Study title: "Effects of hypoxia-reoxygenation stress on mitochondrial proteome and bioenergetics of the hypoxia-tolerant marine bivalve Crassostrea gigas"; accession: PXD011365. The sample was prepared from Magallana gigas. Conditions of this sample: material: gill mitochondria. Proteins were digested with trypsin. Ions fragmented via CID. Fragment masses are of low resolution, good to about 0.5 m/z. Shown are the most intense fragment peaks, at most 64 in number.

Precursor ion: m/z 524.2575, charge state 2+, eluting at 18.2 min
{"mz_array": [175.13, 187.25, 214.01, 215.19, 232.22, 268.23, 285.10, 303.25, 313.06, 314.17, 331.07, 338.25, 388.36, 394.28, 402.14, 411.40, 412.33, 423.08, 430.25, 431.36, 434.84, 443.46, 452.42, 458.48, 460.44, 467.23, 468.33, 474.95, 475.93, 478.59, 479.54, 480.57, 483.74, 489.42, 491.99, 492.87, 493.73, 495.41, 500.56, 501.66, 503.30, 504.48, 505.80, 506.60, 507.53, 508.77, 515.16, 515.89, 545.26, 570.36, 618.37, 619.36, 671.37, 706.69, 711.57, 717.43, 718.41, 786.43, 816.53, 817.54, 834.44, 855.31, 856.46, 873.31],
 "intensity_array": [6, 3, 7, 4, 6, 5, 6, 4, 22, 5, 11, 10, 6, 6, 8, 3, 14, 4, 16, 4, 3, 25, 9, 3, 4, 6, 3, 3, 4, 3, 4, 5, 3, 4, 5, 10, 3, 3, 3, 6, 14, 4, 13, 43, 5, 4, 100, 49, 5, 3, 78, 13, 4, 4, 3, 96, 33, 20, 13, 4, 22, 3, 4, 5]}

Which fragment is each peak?
- y1, 175.13
- y3, 388.36
- y4, 503.30
- y5, 618.37
- y6, 717.43
- y7, 816.53
- y8^2+, 452.42
- b3, 232.22
- b4, 331.07
- b5, 430.25
- b6, 545.26
- y8-18^2+, 443.46
- b4-18, 313.06
- b5-18, 412.33
- b9-17, 856.46
- a4, 303.25
- parent-18^2+, 515.16
- b5 13C, 431.36
- y4 13C, 504.48
- y5 13C, 619.36
- y6 13C, 718.41
- y7 13C, 817.54

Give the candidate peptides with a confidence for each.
{"SGSVVDDNVR": "confident, 99%"}

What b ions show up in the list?
b3, b4, b5 and b6.

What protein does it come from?
Dynein axonemal heavy chain 7 (CGI_10010858, K1PBH3), residues 2297 to 2306; it is shared, with other genes numbering 1.

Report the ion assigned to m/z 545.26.
Ion b6 is the peak at m/z 545.26: the first 6 residues (SGSVVD), charge 1+.